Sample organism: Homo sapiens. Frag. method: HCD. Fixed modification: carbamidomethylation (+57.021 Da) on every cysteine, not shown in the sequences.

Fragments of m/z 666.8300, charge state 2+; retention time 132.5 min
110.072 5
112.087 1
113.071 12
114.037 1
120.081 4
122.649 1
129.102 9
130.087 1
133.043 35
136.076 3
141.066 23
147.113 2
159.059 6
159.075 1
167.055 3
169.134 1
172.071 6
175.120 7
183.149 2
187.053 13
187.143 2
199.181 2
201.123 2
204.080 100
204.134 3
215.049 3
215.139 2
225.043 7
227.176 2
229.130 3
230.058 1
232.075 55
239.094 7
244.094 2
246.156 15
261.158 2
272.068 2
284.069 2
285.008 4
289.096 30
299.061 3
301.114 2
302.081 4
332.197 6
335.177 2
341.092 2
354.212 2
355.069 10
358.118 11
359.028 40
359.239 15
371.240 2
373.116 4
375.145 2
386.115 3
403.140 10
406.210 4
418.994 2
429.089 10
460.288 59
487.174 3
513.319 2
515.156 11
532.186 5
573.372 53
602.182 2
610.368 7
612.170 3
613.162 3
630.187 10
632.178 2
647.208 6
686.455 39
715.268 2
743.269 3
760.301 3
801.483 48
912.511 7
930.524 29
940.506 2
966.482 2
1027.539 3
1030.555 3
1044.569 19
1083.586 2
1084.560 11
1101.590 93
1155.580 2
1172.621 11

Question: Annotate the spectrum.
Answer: 112.09 imm. R-NH3 | 133.04 a1 | 172.07 GN internal | 187.14 IT-CO internal | 199.18 II-CO internal | 204.08 a2 | 215.14 IT internal | 227.18 II internal | 229.13 y2-NH3 | 232.08 b2 | 244.09 NE internal | 246.16 y2 | 289.10 b3 | 301.11 GNE internal | 359.24 y3 | 371.24 TLR internal | 375.15 a4 | 386.12 b4-NH3 | 403.14 b4 | 460.29 y4 | 515.16 b5-NH3 | 532.19 b5 | 573.37 y5 | 630.19 b6-NH3 | 647.21 b6 | 686.46 y6 | 743.27 b7-NH3 | 801.48 y7 | 912.51 y8-H2O | 930.52 y8 | 1027.54 y9-NH3 | 1044.57 y9 | 1083.59 y10-H2O | 1084.56 y10-NH3 | 1101.59 y10 | 1172.62 y11

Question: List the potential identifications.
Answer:
* CAGNEDIITLRA (99%)

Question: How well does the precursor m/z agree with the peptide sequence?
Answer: We calculate m/z 666.8325, so the error is -3.7 ppm.

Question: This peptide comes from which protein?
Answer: Proliferating cell nuclear antigen (PCNA, P12004), residues 81 to 92.